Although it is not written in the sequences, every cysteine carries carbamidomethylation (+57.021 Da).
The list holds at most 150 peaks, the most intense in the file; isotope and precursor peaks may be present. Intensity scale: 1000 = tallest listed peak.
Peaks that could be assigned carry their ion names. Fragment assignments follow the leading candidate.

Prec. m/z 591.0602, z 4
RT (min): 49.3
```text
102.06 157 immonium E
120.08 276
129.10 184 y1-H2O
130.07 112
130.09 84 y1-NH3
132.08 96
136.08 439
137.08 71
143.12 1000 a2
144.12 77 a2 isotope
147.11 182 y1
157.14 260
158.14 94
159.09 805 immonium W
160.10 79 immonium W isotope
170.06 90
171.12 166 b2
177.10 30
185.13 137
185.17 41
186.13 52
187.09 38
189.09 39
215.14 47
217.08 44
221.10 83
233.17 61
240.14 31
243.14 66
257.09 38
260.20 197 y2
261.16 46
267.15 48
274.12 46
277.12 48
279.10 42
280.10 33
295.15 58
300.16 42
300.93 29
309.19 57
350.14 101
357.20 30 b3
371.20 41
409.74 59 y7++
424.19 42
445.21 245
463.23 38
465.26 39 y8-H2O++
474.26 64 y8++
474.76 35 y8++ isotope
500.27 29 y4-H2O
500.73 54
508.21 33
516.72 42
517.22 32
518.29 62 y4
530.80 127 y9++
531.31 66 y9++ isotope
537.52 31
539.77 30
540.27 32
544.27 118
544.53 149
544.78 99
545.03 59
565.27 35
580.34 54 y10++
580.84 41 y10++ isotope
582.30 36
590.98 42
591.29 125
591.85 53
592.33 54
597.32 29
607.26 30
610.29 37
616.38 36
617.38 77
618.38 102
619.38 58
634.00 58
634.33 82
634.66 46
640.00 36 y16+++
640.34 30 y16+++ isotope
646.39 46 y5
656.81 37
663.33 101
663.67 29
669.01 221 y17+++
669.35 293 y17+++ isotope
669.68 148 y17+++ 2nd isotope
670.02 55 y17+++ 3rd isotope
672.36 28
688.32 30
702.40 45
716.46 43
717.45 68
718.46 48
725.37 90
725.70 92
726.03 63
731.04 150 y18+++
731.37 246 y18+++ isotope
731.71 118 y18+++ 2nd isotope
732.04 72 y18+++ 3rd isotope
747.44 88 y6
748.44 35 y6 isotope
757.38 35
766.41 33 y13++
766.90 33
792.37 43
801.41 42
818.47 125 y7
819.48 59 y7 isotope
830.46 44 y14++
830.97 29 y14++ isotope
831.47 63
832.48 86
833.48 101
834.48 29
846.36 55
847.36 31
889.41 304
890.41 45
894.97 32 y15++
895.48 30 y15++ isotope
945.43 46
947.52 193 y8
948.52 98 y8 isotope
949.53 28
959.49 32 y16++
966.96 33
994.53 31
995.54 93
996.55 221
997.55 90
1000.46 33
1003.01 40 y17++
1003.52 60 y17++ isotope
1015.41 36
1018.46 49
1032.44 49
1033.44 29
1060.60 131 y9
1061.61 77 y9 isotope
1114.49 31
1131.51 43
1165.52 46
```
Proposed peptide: GIWSEEKENEVIEATKEEIK (high, 99%)
Mods: none
Formula: C103H165N25O38
Error: +15.6 ppm
Bond coverage: 15 of 19

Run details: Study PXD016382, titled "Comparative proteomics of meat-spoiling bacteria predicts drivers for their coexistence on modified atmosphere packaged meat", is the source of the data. Recorded for this sample: material: bacterial cells; medium: meat simulation medium; time: exponential growth phase. Proteins were proteolysed with trypsin. MS instrument: Q Exactive HF-X | fragmentation: HCD.